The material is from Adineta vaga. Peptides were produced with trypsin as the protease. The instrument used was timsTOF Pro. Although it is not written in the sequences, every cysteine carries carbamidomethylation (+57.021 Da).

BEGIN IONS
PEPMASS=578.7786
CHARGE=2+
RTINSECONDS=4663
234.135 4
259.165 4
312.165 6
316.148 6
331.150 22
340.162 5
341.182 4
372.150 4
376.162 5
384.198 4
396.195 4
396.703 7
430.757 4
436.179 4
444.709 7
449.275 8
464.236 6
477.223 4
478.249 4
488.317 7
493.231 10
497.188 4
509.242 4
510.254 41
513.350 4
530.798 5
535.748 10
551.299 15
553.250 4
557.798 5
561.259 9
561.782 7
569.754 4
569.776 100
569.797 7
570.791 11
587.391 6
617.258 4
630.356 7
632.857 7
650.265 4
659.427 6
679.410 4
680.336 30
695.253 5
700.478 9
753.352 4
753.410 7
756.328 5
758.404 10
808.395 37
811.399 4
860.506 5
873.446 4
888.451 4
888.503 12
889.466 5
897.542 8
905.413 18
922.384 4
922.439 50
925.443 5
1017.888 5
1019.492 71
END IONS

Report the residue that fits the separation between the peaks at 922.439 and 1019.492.
Gap: 97.053 | Match: proline (P) | Residue mass: 97.053

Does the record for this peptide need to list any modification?
Negative.

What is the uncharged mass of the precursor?
The neutral mass is 1155.543 Da, from (m/z − 1.00728) × 2.

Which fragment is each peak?
- y4, 551.299
- y5, 680.336
- y6, 808.395
- y7, 922.439
- y8, 1019.492
- y8^2, 510.254
- b4, 477.223
- y6-NH3^2, 396.195
- y7-NH3, 905.413
- b3-H2O, 331.150
- b6-H2O^2, 376.162
- precursor-H2O^2, 569.776
- internal PNQ, 340.162
- internal NQE, 372.150

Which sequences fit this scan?
HPNQEYNVR (99%)